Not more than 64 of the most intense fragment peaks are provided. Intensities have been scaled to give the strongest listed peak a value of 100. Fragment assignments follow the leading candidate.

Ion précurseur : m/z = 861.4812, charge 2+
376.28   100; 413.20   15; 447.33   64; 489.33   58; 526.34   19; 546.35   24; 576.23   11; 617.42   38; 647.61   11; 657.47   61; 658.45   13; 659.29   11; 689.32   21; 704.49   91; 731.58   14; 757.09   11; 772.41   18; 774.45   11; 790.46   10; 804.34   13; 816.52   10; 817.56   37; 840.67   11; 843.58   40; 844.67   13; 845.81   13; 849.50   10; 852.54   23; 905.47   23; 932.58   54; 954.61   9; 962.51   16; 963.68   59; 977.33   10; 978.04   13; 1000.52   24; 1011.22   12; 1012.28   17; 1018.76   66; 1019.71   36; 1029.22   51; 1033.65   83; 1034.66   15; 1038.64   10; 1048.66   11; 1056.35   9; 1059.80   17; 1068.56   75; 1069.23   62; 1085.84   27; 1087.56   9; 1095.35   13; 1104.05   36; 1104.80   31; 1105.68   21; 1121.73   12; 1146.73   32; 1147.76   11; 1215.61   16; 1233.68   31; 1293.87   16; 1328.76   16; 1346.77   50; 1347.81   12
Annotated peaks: y1 +K(+229.16) 376.28 | y2 +L 489.33 | y3 +Q 617.42 | y4 +S 704.49 | y5 +L 817.56 | y6 +D 932.58 | y7 +T 1033.65 | y8 +L 1146.73 | y9 +F 1293.87 | y9++ 647.61 | b5 576.23 | b6 +L 689.32 | b7 +T 790.46 | b8 +D 905.47 | b11 +LSQ 1233.68 | b12 +L 1346.77 | b7-H2O 772.41 | b9-H2O 1000.52 | b10-H2O 1087.56 | b11-H2O 1215.61 | b12-H2O 1328.76 | prec-H2O++ 852.54 | y7 M+1 1034.66 | y8 M+1 1147.76 | b12 M+1 1347.81
Match: IGEEFLTDLSQLK(+229.16) [0.99]
Mods: a TMT 6/10/11-plex tag on K13; Molecular formula: C75[13C]4H129N16[15N]O25; Intensity explained: 46%; Cleavages seen: 9 of 12; Protein match: Glycogen phosphorylase, brain form (PYGB, P11216); Location: 508-520; Protein's organism: Homo sapiens; Precursor neutral mass: 1720.948 Da

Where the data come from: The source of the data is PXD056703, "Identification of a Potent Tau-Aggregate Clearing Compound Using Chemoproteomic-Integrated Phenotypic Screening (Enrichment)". Derived from Homo sapiens. The proteins underwent trypsin digestion. The fragmentation method was CID, and the measurements were made on Orbitrap Fusion Lumos. Expect fragment mass errors of up to 0.5 m/z.